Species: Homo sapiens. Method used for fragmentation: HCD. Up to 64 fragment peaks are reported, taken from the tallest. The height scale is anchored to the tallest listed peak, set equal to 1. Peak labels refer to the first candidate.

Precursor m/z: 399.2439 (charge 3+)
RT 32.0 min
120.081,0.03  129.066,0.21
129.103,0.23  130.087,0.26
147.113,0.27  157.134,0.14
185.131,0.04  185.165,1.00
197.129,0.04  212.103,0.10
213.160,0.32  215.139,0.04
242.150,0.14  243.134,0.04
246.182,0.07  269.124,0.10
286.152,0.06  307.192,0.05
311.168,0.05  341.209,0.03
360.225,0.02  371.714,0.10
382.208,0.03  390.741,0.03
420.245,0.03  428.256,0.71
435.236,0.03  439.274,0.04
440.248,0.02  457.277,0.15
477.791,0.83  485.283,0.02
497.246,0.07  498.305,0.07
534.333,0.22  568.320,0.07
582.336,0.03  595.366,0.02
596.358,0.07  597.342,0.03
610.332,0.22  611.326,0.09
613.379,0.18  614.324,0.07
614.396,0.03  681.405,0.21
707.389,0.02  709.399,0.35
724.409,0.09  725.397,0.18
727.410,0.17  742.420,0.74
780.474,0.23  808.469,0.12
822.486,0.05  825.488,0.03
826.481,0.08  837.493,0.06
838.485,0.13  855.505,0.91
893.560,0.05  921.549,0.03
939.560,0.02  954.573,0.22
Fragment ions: y1 +K = 147.113, y2 +V = 246.182, y3 +N = 360.225, y4 +P = 457.277, y5 +R = 613.379, y5(2+) = 307.192, y6 +E = 742.420, y6(2+) = 371.714, y7 +I = 855.505, y7(2+) = 428.256, y8 +V = 954.573, y8(2+) = 477.791, y9(2+) +I = 534.333, b2 +GA = 129.066, b3 +I = 242.150, y1-H2O = 129.103, y1-NH3 = 130.087, y4-NH3 = 440.248, y5-NH3 = 596.358, y6-H2O = 724.409, y6-NH3 = 725.397, y7-H2O = 837.493, y7-NH3 = 838.485, int IV-CO = 185.165, int PN = 212.103, int IV = 213.160, int IE-CO = 215.139, int IE = 243.134, int ER = 286.152, int ERPN = 497.246, int VIER = 498.305
Likeliest peptide: GAIVIERPNVK [0.99]
Modifications: none
Calculated monoisotopic mass: 1194.7085 Da
Precursor mass error: +1.2 ppm
Matched intensity: 75%
Bond coverage: 9 of 10
Protein's organism: Homo sapiens
Neutral mass: 1194.710 Da
Order not shown by the fragments: G1-A2